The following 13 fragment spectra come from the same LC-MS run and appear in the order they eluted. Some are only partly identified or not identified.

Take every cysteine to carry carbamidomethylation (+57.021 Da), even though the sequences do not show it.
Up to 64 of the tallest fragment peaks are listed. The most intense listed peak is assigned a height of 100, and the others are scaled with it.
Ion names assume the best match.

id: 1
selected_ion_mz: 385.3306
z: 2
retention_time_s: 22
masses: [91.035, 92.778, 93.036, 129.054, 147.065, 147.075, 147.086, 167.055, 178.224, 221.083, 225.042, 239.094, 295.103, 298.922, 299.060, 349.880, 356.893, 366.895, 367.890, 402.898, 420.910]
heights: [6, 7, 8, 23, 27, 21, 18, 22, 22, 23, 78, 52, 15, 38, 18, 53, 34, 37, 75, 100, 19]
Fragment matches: none
Proposed sequence: not identified
Measured neutral mass: 768.647 Da

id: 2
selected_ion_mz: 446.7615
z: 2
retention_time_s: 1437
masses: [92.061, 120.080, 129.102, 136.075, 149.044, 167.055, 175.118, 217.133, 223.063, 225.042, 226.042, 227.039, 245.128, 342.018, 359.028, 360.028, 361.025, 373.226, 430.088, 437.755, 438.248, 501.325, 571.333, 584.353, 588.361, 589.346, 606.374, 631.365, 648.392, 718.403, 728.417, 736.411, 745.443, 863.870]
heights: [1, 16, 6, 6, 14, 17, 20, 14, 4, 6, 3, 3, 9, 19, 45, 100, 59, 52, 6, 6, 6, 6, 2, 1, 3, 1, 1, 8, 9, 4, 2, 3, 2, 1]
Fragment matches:
y1 +R: 175.118
y4 +VAR: 501.325
y5 +F: 648.392
y6 +P: 745.443
y6^2: 373.226
b2 +FP: 245.128
b6: 718.403
y5-NH3: 631.365
y6-NH3: 728.417
a2: 217.133
p-H2O^2: 437.755
p-NH3^2: 438.248
int PFVAR: 571.333
Imm-F: 120.080
Proposed sequence: FPFVARR (75%)
Measured neutral mass: 891.508 Da

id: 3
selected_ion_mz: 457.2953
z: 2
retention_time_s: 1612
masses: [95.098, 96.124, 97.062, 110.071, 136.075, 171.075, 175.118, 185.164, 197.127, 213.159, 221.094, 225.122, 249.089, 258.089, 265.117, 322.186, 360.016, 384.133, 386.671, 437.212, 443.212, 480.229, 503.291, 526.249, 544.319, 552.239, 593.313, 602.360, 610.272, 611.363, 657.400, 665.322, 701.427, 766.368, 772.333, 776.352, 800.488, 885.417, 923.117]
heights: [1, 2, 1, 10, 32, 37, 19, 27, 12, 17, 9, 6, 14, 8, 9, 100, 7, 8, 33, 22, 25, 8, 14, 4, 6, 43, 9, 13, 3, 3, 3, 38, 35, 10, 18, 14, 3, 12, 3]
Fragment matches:
y1 +R: 175.118
y6: 602.360
y7 +V: 701.427
y8 +V: 800.488
b2 +LV: 213.159
a2: 185.164
Proposed sequence: LVVGLAVSR (75%)
Measured neutral mass: 912.576 Da

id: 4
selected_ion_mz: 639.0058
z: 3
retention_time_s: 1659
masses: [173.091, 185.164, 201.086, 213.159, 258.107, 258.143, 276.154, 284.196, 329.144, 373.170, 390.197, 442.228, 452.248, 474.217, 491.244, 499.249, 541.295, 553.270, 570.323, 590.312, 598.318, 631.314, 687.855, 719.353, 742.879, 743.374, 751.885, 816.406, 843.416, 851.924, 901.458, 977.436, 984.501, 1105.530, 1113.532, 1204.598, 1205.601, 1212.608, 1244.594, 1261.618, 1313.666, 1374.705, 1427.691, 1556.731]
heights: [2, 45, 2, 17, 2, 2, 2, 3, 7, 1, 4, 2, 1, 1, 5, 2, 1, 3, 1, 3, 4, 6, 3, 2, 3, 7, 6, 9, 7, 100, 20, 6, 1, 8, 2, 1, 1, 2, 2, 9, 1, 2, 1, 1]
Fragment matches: none
Proposed sequence: no peptide assigned
Measured neutral mass: 1913.996 Da

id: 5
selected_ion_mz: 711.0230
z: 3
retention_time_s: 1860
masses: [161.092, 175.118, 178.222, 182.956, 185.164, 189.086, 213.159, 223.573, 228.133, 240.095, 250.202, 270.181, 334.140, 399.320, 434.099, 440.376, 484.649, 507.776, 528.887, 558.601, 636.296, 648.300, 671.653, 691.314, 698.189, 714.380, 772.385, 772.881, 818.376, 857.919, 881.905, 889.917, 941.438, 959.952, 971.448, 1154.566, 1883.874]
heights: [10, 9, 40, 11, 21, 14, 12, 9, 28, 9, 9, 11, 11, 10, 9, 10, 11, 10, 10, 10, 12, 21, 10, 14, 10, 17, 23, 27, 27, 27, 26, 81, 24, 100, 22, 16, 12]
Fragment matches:
y1 +R: 175.118
y16^2: 881.905
y18^2 +GV: 959.952
b2 +VI: 213.159
b3 +G: 270.181
a2: 185.164
Proposed sequence: VIGVQTDVSDRAQCDALAGR (60%)
Measured neutral mass: 2130.047 Da

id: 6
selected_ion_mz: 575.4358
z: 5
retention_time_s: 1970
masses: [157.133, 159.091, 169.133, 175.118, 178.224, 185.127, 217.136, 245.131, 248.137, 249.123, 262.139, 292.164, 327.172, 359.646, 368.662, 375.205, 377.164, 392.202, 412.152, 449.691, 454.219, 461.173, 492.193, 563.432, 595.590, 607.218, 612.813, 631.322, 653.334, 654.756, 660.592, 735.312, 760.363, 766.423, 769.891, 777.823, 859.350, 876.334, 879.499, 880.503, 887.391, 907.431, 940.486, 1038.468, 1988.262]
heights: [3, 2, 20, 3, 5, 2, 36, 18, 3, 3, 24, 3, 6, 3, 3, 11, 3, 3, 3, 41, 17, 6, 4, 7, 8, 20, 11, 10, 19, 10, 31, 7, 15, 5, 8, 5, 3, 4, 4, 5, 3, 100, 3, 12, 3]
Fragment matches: none
Proposed sequence: unknown
Measured neutral mass: 2872.143 Da
Part of the spectrum fits: LMFEQQPMK, charge 2, m/z 576.28; its peaks: b2 245.131, y3 375.205, b3 392.202, y5 631.322, y6 760.363, y7 907.431, y8 1038.468

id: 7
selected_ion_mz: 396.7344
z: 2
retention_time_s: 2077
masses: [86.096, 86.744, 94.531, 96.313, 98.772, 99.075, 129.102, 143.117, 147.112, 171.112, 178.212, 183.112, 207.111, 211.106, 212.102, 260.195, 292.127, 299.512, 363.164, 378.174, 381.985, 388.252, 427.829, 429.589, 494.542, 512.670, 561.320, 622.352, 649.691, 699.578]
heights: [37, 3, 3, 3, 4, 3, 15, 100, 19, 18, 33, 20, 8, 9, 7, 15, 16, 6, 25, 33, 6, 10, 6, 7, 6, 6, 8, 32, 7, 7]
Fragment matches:
y1 +K: 147.112
y2 +I: 260.195
y4 +GA: 388.252
y6 +SF: 622.352
b2 +GL: 171.112
y1-H2O: 129.102
a2: 143.117
int SFG: 292.127
int SFGA: 363.164
Imm-L/I: 86.096
Proposed sequence: GLSFGAIK (65%)
Measured neutral mass: 791.454 Da

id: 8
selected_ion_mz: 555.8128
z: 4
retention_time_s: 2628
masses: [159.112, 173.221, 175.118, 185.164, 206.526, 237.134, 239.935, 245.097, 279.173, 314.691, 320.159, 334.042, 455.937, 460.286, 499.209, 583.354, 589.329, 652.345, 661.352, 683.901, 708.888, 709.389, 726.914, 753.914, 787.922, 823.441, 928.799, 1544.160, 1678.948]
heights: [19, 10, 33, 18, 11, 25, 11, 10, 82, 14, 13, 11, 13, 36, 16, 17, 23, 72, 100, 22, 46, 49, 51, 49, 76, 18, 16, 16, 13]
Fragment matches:
y1 +R: 175.118
y4 +SVV: 460.286
y5^2 +P: 279.173
y6^2 +A: 314.691
b10^2: 589.329
b12^2 +GS: 661.352
b12-H2O^2: 652.345
b13-H2O^2: 708.888
b15-H2O^2: 787.922
b16-H2O^2: 823.441
b13-H2O^2+i: 709.389
Proposed sequence: FGQLHRPDLIGSLASAPSVVR (90%)
Error: +2.1 ppm
Measured neutral mass: 2219.222 Da
Residues the ladder does not order: F1-I10, G11-S12, L13-S15, S18-V20

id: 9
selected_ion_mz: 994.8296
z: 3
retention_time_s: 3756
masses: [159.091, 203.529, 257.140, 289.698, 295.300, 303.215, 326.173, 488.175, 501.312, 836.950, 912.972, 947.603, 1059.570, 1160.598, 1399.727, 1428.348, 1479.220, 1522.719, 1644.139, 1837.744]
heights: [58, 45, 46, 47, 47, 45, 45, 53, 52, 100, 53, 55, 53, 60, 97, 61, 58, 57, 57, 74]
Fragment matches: none
Proposed sequence: unassigned
Measured neutral mass: 2981.467 Da

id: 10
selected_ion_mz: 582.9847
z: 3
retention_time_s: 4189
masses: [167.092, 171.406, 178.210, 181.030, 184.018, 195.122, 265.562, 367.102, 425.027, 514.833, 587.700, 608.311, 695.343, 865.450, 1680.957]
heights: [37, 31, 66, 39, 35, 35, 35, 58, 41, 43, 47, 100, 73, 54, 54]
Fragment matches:
y5: 608.311
y6 +S: 695.343
y8 +GL: 865.450
Proposed sequence: VDNLLEVVGLSGFQTR (60%)
Measured neutral mass: 1745.932 Da

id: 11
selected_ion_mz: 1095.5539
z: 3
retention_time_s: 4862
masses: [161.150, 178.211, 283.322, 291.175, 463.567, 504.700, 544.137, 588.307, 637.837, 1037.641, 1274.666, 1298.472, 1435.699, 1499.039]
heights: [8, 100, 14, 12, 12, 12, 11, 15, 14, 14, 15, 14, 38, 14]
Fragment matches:
y12: 1435.699
b10^2: 588.307
b11 +V: 1274.666
b11^2: 637.837
Proposed sequence: VYRTDDLLQAVYAAAAQPGGFIAFEQWQR (60%)
Measured neutral mass: 3283.640 Da

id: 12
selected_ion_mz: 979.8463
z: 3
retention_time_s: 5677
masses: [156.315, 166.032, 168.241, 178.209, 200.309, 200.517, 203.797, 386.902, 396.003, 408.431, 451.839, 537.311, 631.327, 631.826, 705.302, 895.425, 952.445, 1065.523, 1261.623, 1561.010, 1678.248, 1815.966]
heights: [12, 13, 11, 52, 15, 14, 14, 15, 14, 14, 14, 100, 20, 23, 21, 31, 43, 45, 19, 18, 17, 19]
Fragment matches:
y5: 537.311
y9: 895.425
y10 +G: 952.445
y11 +I: 1065.523
b13: 1261.623
Proposed sequence: TATGEGIFTALQAIATVGAVIGGGDEPPPAR (60%)
Measured neutral mass: 2936.517 Da

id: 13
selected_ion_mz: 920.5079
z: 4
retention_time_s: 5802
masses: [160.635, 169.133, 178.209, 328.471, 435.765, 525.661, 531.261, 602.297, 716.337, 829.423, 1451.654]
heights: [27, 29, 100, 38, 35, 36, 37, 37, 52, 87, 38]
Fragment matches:
y5: 531.261
y6 +A: 602.297
y7 +N: 716.337
y8 +I: 829.423
Proposed sequence: ELPVPVLLLGVQNDPIVGNEGVAAVAATIINAGANNR (60%)
Measured neutral mass: 3678.002 Da

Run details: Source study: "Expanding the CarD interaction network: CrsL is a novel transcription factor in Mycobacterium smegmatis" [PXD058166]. organism=Mycolicibacterium smegmatis. Recorded for this sample: material: cells; genotype: ApeB-FLAG; treatment: anhydrotetracycline induction; dose: 10 ng/mL anhydrotetracycline; time: stationary phase (24 h); medium: Middlebrook 7H9 with 0.2% glycerol and 0.05% Tween 80; extract: anti-FLAG immunoprecipitation eluate. Digest: trypsin. Acquired on Orbitrap Fusion Lumos with HCD.